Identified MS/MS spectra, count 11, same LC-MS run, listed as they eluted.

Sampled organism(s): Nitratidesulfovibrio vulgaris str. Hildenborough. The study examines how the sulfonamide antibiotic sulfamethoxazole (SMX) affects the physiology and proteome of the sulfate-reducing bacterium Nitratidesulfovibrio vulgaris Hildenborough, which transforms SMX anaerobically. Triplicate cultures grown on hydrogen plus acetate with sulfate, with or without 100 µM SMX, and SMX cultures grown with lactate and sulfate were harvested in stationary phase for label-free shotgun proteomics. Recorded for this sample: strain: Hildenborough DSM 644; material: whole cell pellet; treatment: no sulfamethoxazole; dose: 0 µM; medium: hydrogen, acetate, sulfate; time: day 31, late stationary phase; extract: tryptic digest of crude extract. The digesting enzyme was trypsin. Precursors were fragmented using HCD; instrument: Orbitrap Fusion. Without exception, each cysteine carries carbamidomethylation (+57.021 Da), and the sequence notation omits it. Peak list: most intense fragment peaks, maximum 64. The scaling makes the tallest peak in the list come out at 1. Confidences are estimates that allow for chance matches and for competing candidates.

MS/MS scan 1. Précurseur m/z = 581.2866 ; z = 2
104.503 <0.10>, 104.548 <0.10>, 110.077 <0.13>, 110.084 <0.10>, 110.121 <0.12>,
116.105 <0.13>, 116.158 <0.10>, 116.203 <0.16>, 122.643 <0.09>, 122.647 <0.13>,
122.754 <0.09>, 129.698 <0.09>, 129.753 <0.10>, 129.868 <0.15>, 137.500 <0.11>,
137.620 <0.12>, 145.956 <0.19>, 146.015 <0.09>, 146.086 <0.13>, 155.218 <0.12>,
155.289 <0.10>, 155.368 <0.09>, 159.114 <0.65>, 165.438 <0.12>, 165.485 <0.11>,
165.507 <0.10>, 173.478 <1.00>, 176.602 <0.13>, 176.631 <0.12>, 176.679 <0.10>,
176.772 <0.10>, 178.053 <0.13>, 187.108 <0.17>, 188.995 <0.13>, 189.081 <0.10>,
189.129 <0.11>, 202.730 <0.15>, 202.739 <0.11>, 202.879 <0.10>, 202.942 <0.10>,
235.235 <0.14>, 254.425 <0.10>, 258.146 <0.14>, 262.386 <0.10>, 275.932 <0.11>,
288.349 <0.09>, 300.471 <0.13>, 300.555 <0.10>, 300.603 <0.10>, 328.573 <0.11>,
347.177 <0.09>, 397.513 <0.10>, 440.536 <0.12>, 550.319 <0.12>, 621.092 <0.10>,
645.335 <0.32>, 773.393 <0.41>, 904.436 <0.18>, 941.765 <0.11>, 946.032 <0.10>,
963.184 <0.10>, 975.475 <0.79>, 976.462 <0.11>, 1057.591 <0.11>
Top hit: SVAMQDQQVR 90%
Chemical formula: C46H80N16O17S
Precursor error: -1.9 ppm
Bonds covered: 4 of 9
Peak identities: 645.335: y5, 773.393: y6 +Q, 904.436: y7 +M, 975.475: y8 +A, 187.108: b2 +SV, 258.146: b3 +A, 159.114: a2

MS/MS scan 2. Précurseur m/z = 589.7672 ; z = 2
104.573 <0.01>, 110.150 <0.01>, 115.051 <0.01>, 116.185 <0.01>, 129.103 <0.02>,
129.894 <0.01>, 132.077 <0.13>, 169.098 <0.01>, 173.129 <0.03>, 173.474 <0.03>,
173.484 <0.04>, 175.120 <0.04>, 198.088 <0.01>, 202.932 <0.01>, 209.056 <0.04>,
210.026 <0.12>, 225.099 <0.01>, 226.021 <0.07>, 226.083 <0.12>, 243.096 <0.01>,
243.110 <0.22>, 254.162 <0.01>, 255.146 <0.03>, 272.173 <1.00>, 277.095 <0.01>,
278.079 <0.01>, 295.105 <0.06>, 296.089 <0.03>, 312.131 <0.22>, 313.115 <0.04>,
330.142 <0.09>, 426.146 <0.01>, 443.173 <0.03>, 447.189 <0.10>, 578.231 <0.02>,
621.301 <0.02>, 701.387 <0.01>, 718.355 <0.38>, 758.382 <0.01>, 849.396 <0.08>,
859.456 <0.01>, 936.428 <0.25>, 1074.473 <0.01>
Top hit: NQSMPAYDPR 99%
Chemical formula: C49H75N15O17S
Precursor error: +1.1 ppm
Bonds covered: 6 of 9
Peak identities: 175.120: y1 +R, 272.173: y2 +P, 621.301: y5 +AYD, 718.355: y6 +P, 849.396: y7 +M, 936.428: y8 +S, 243.110: b2 +NQ, 330.142: b3 +S, 254.162: y2-18, 255.146: y2-17, 225.099: b2-18, 226.083: b2-17, 312.131: b3-18, 313.115: b3-17, 443.173: b4-18, 169.098: internal PA, 447.189: internal PAYD

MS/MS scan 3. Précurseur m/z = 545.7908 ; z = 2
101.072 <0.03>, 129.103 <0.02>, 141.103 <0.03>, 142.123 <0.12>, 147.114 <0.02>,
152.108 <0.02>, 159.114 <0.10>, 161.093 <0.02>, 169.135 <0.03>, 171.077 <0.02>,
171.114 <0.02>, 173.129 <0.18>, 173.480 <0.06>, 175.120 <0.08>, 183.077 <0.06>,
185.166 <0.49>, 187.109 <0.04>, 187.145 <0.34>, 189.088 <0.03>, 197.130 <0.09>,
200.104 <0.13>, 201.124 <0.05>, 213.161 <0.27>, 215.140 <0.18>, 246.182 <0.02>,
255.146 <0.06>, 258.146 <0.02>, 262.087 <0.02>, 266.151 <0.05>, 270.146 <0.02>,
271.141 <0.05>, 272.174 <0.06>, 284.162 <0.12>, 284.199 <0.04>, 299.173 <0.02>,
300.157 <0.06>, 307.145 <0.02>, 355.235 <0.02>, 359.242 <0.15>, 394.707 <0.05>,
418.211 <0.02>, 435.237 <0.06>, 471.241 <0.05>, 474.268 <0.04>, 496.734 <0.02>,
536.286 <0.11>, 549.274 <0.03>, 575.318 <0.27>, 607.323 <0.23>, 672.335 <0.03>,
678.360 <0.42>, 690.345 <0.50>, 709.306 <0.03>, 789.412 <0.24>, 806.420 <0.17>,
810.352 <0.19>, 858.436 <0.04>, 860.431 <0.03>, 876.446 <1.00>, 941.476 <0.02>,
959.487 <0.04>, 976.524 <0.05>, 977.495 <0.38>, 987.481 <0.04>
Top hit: ITSVDTDALR 99%
Chemical formula: C45H79N13O18
Precursor error: +0.4 ppm
Bonds covered: 8 of 9
Peak identities: 175.120: y1 +R, 359.242: y3 +AL, 474.268: y4 +D, 575.318: y5 +T, 690.345: y6 +D, 789.412: y7 +V, 876.446: y8 +S, 977.495: y9 +T, 215.140: b2 +IT, 672.335: y6-18, 858.436: y8-18, 959.487: y9-18, 197.130: b2-18, 284.162: b3-18, 187.145: a2, 159.114: internal SV-28, 161.093: internal TS-28, 171.077: internal TS-18, 187.109: internal SV, 189.088: internal TS, 300.157: internal DAL
Probable co-eluting peptide: LVAQAATYPR/2 at m/z 545.31, with 213.161: b2, 272.174: y2, 284.199: b3, 435.237: y3, 536.286: y4, 607.323: y5, 678.360: y6, 806.420: y7, 976.524: y9

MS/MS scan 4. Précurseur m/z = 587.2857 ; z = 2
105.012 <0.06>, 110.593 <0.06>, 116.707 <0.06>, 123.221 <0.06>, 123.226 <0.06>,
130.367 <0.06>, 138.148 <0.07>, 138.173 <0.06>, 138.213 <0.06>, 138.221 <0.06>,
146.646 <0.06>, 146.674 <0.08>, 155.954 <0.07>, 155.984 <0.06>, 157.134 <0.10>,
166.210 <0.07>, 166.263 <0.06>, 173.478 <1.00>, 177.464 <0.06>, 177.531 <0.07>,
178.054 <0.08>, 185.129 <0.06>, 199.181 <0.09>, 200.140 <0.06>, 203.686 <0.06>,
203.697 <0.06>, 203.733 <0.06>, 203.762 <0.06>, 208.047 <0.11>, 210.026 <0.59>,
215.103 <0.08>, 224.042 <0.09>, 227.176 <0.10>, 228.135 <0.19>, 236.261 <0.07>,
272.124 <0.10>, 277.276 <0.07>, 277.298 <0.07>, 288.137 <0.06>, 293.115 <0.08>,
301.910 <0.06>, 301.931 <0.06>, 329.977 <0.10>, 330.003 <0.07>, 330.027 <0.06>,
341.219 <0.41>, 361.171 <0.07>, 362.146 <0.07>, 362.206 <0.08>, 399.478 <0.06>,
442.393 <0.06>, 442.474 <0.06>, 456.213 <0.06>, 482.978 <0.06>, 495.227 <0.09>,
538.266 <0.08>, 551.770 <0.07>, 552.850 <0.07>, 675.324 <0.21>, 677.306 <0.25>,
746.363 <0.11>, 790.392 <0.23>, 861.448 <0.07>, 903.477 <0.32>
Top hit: ALDQAHEAYR 90%
Chemical formula: C50H76N16O17
Precursor error: -0.5 ppm
Bonds covered: 5 of 9
Peak identities: 538.266: y4, 675.324: y5 +H, 746.363: y6 +A, 495.227: y8^2+ +DQ, 551.770: y9^2+ +L, 185.129: b2 +AL, 157.134: a2

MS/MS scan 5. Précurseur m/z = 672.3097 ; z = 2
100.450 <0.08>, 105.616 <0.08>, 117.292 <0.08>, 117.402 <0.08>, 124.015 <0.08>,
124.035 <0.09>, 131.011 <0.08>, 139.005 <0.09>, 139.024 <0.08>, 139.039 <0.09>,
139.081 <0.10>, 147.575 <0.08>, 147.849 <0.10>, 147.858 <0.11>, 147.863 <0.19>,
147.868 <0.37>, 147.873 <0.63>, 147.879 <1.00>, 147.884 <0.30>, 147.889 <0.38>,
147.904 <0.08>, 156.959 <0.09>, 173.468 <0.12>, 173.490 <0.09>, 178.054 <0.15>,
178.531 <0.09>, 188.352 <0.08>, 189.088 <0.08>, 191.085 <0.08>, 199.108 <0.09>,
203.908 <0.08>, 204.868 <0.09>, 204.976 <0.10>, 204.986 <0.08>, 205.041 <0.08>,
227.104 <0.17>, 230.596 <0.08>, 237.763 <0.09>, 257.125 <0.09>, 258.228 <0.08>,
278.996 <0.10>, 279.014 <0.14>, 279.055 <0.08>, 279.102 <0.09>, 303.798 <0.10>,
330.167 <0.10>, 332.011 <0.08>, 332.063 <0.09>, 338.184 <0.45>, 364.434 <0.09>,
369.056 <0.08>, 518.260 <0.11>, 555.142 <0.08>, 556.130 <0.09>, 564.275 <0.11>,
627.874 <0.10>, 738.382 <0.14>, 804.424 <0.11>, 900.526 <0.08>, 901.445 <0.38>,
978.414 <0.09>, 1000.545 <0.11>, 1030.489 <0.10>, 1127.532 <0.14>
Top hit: DTPEYTALDYR 99%
Chemical formula: C59H86N14O22
Precursor error: +0.5 ppm
Bonds covered: 5 of 10
Peak identities: 338.184: y2 +YR, 738.382: y6, 901.445: y7 +Y, 1030.489: y8 +E, 1127.532: y9 +P, 564.275: y9^2+, 189.088: a2

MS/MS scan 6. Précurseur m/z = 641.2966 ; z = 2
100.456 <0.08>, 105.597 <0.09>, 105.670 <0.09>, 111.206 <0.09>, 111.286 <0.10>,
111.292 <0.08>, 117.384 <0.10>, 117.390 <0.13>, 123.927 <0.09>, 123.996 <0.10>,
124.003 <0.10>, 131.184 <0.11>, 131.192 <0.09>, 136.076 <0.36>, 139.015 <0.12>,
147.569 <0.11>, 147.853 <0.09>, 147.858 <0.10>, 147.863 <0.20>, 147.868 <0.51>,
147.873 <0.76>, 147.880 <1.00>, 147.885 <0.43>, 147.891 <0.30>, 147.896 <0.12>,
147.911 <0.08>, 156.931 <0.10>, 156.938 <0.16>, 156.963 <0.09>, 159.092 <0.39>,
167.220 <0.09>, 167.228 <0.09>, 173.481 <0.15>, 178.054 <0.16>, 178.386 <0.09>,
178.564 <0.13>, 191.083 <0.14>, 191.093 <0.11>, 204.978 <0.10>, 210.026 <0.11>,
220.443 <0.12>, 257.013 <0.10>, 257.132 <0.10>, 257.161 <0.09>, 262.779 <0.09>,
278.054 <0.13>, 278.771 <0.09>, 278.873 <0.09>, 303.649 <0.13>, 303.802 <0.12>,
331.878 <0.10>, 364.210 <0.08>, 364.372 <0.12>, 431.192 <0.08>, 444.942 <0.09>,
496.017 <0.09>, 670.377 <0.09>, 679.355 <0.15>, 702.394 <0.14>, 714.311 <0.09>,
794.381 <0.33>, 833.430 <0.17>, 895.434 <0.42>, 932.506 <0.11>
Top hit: EAWTDAAAGYAR 90%
Chemical formula: C56H80N16O19
Precursor error: +0.1 ppm
Bonds covered: 3 of 11
Peak identities: 679.355: y7, 794.381: y8 +D, 895.434: y9 +T, 136.076: immonium Y, 159.092: immonium W

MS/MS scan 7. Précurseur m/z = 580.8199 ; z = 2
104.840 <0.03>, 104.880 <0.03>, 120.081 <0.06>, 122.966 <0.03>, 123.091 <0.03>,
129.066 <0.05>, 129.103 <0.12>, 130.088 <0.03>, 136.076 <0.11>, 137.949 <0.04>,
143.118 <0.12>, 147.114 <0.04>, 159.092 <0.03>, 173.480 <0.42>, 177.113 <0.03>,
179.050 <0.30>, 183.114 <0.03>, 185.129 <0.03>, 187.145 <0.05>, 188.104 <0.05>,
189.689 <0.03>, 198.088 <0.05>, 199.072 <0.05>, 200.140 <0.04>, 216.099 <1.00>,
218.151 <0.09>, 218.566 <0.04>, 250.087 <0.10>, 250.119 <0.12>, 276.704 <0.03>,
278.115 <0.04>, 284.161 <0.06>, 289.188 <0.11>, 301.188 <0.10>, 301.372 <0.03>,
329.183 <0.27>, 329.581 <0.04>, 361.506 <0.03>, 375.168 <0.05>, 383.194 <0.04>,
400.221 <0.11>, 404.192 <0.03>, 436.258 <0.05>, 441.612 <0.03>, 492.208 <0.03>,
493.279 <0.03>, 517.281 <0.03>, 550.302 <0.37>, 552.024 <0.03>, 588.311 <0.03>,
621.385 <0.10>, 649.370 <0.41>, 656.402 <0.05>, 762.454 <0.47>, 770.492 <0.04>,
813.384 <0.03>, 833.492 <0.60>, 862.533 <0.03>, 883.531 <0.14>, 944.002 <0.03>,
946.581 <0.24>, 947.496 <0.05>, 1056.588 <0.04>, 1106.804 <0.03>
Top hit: NYNLIELGPK 90%
Chemical formula: C53H85N13O16
Precursor error: +1.3 ppm
Bonds covered: 4 of 9
Peak identities: 147.114: y1 +K, 301.188: y3 +GP, 656.402: y6 +IEL, 883.531: y8 +NL, 278.115: b2 +NY, 129.103: y1-18, 130.088: y1-17, 284.161: y3-17, 250.119: a2, 136.076: immonium Y
Probable co-eluting peptide: TNIALVGGFAAK/2 at m/z 581.34, with 216.099: b2, 218.151: y2, 289.188: y3, 329.183: b3, 400.221: b4, 436.258: y4, 493.279: y5, 550.302: y6, 649.370: y7, 762.454: y8, 833.492: y9, 946.581: y10

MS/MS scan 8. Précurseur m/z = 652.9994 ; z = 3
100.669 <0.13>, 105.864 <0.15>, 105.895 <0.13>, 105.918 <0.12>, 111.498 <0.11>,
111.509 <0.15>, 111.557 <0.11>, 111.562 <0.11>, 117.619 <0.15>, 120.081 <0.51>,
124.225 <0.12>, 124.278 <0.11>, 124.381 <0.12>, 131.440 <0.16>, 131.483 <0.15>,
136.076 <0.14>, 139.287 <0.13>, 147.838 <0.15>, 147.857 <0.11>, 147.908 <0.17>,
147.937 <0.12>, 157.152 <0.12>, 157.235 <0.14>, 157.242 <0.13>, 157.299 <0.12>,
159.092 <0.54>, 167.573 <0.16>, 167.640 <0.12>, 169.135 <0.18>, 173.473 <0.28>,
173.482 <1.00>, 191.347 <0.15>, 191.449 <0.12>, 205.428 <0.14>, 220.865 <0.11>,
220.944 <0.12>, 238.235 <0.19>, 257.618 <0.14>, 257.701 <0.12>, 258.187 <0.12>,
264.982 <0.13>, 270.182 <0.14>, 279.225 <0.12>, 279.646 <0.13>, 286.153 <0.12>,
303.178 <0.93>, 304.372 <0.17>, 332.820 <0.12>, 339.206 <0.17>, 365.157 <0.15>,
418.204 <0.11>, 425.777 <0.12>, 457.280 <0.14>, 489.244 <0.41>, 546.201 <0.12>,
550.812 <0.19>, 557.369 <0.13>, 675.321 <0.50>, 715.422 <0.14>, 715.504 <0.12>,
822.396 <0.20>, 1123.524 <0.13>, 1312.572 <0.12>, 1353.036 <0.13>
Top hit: LGVPVAAPETEAFWADQR 90%
Chemical formula: C89H133N23O27
Precursor error: +1.1 ppm
Bonds covered: 7 of 17
Peak identities: 303.178: y2 +QR, 418.204: y3 +D, 489.244: y4 +A, 675.321: y5 +W, 822.396: y6 +F, 1123.524: y9 +TEA, 270.182: b3 +LGV, 286.153: y2-17, 339.206: internal PVAA, 120.081: immonium F, 159.092: immonium W

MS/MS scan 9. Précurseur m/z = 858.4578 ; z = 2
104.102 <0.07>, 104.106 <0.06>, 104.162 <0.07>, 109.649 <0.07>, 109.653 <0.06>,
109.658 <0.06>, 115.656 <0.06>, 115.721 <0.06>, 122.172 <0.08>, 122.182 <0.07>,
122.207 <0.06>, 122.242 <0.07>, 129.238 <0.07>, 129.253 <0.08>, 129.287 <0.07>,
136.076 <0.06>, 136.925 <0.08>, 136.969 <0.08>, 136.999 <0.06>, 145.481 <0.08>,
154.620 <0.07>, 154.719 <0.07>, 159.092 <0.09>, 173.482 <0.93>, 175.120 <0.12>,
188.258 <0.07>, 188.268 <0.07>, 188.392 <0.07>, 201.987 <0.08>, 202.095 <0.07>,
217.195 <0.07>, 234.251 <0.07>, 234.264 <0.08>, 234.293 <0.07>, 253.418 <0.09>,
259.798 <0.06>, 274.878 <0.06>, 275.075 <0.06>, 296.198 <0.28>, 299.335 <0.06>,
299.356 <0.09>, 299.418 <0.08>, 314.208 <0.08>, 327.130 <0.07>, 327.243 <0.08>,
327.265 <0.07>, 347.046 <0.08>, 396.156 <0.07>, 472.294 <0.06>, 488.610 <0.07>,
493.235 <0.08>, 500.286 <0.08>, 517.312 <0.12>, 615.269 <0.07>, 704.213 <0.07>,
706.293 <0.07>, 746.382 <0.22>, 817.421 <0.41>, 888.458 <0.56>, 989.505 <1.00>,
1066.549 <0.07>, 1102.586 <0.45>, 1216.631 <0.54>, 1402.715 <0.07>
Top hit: VTLWNLTAANDTGLAR 99%
Chemical formula: C75H122N22O24
Precursor error: +0.5 ppm
Bonds covered: 9 of 15
Peak identities: 175.120: y1 +R, 517.312: y5, 746.382: y7 +ND, 817.421: y8 +A, 888.458: y9 +A, 989.505: y10 +T, 1102.586: y11 +L, 1216.631: y12 +N, 1402.715: y13 +W, 314.208: b3 +VTL, 500.286: b4 +W, 296.198: b3-18, 472.294: a4, 159.092: immonium W

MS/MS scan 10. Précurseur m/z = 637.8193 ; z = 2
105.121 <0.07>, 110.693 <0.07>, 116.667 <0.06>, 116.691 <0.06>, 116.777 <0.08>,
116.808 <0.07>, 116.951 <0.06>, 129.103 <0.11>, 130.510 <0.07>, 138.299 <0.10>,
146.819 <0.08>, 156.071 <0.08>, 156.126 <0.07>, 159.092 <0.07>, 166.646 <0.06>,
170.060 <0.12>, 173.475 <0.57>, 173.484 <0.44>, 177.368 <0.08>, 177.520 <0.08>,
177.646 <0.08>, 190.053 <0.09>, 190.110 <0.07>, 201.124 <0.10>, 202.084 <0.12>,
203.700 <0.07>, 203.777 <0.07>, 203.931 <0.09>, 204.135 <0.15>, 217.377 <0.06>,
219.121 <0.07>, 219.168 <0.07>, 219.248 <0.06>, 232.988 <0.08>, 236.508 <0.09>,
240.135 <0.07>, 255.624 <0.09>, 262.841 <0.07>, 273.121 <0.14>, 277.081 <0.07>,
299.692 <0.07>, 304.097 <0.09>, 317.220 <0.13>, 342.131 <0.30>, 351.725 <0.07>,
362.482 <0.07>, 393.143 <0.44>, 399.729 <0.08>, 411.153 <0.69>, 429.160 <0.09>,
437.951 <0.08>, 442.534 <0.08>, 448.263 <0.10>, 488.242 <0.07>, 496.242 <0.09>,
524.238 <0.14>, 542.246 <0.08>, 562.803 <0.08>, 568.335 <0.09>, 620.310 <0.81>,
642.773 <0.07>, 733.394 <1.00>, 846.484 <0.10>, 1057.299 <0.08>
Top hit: (-17.03)-QETSIIGDMLGK 99%
Chemical formula: C54H91N13O20S
Precursor error: +1.3 ppm
Bonds covered: 7 of 11
Peak identities: 204.135: y2 +GK, 317.220: y3 +L, 448.263: y4 +M, 620.310: y6 +GD, 733.394: y7 +I, 846.484: y8 +I, 342.131: b3 +(-17.03)-QET, 429.160: b4 +S, 542.246: b5 +I, 129.103: y1-18, 411.153: b4-18, 524.238: b5-18, 304.097: internal GDM

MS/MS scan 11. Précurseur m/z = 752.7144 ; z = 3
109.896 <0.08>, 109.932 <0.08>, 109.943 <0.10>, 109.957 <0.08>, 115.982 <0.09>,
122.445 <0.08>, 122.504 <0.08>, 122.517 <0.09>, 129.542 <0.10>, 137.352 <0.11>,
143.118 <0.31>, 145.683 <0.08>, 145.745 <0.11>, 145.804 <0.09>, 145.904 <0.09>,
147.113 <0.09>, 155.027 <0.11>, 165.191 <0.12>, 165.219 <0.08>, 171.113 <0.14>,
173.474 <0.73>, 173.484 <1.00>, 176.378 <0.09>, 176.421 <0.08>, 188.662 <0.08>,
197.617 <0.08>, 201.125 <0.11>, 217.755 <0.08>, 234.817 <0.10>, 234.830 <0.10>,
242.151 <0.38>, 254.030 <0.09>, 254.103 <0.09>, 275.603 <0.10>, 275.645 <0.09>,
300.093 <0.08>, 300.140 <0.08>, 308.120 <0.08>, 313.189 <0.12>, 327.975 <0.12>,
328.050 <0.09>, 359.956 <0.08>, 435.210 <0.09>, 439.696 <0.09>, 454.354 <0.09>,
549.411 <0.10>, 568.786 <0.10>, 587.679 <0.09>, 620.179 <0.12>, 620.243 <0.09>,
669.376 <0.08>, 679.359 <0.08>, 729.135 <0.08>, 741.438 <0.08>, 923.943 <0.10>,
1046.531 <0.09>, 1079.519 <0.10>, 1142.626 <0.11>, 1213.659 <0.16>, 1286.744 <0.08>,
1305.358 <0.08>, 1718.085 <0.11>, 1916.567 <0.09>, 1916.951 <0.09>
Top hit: AVAAVSGEDGWASLSNLGSHISK 90%
Chemical formula: C97H154N28O34
Precursor error: +1.4 ppm
Bonds covered: 6 of 22
Peak identities: 147.113: y1 +K, 1142.626: y11, 1213.659: y12 +A, 171.113: b2 +AV, 242.151: b3 +A, 313.189: b4 +A, 143.118: a2